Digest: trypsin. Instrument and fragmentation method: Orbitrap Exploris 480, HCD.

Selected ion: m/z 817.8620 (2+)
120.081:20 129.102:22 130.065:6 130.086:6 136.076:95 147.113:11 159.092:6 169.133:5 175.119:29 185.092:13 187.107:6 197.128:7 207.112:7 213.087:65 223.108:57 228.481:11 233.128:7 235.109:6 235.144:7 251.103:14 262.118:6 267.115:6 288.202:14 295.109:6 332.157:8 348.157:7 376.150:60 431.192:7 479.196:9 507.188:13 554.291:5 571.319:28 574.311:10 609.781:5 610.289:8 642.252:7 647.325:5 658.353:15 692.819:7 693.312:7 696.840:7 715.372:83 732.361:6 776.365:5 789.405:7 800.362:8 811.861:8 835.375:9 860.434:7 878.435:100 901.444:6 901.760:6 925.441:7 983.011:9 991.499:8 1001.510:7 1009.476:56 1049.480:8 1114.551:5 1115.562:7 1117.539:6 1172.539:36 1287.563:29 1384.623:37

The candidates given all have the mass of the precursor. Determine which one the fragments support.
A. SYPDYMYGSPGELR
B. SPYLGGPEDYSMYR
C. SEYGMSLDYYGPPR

A. b and y ions matched: 13 for A, 4 for B and 1 for C.

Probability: 99%
Ions assigned: y1 175.119, y2 288.202, y5 571.319, y6 658.353, y7 715.372, y8 878.435, y9 1009.476, y10 1172.539, y11 1287.563, y12 1384.623, y12++ 692.819, b2 251.103, b3 348.157, y5-NH3 554.291, y8-H2O 860.434, a2 223.108, int. SP 185.092, int. PD 213.087, int. YM-CO 267.115, int. YM 295.109, int. YPD 376.150, int. PDYM 507.188, Y immonium 136.076